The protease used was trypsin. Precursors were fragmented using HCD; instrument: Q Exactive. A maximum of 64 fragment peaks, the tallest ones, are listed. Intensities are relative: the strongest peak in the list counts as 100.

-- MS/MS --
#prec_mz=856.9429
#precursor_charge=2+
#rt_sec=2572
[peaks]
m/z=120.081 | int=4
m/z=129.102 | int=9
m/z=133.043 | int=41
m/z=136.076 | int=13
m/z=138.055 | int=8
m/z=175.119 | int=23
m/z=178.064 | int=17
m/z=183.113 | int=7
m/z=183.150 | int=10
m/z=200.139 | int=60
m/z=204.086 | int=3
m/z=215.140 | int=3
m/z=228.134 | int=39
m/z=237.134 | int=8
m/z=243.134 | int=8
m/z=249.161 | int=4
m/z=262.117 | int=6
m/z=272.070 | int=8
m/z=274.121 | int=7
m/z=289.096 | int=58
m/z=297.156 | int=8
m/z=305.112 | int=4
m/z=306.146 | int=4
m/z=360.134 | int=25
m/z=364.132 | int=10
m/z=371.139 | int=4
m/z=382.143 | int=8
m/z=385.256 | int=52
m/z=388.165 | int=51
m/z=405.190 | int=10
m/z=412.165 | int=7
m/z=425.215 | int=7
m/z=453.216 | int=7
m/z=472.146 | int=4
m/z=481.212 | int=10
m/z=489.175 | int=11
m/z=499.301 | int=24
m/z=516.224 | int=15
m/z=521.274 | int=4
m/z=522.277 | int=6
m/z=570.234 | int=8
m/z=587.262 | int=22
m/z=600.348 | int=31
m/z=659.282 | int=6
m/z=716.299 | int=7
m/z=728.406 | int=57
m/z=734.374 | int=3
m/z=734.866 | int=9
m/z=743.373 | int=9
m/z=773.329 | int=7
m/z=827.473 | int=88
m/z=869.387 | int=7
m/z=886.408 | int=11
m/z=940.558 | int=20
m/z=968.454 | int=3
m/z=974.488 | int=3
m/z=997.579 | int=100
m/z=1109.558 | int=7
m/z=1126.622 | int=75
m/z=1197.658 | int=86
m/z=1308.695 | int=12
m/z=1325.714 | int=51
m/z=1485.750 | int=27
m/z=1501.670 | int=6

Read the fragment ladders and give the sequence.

The precursor has m/z 856.9429 and charge 2+, which gives a neutral mass of 1711.871 Da.

y ladder from the C-terminus, baseline water + proton = 19.018:
y1 175.119: +156.101 = R
y3 385.256: +210.137 = possibly L/I + P (order not shown)
y4 499.301: +114.045 = N
y5 600.348: +101.047 = T
y6 728.406: +128.058 = Q
y7 827.473: +99.067 = V
y8 940.558: +113.085 = L/I
y9 997.579: +57.021 = G
y10 1126.622: +129.043 = E
y11 1197.658: +71.036 = A
y12 1325.714: +128.056 = Q
y13 1485.750: +160.036 = C(+57.02)
Mass difference, last y ion to MH+: 227.13 = possibly A + R, or L/I + N, or Q + V (order not shown)

b ions read from the N-terminal end; the starting point is a proton (1.007):
b2 228.134: +227.127 = possibly A + R, or L/I + N, or Q + V (order not shown)
b3 388.165: +160.031 = C(+57.02)
b4 516.224: +128.059 = Q
b5 587.262: +71.038 = A
b6 716.299: +129.037 = E
b7 773.329: +57.030 = G
b8 886.408: +113.079 = L/I

The steps fix <227.127>C[+57.0215]QAEGLVQTN<210.137>R, where a mass stands for residues that they leave open. L is written for L/I.

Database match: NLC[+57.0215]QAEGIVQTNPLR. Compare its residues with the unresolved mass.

The gap of 227.127 is NL, calculated 227.127.
The gap of 210.137 is PL, calculated 210.137.
Total: 1711.868 Da calculated, 1711.871 Da from the precursor.

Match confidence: near certain
Marked peaks: 997.58 (y9) | 827.47 (y7) | 1197.66 (y11) | 1126.62 (y10) | 200.14 (a2) | 289.10 (int C[+57.0215]Q) | 728.41 (y6) | 385.26 (y3) | 388.17 (b3) | 1325.71 (y12) | 133.04 (imm(C(cam))) | 228.13 (b2) | 600.35 (y5) | 1485.75 (y13) | 360.13 (int C[+57.0215]QA) | 499.30 (y4) | 175.12 (y1) | 587.26 (b5) | 940.56 (y8) | 516.22 (b4) | 1308.70 (y12-NH3) | 886.41 (b8) | 489.18 (int C[+57.0215]QAE) | 734.87 (y13-NH3++) | 743.37 (y13++) | 570.23 (b5-NH3) | 716.30 (b6) | 869.39 (b8-NH3) | 274.12 (int LC[+57.0215]) | 773.33 (b7) | 371.14 (b3-NH3) | 968.45 (b9-NH3) | 734.37 (y13-H2O++)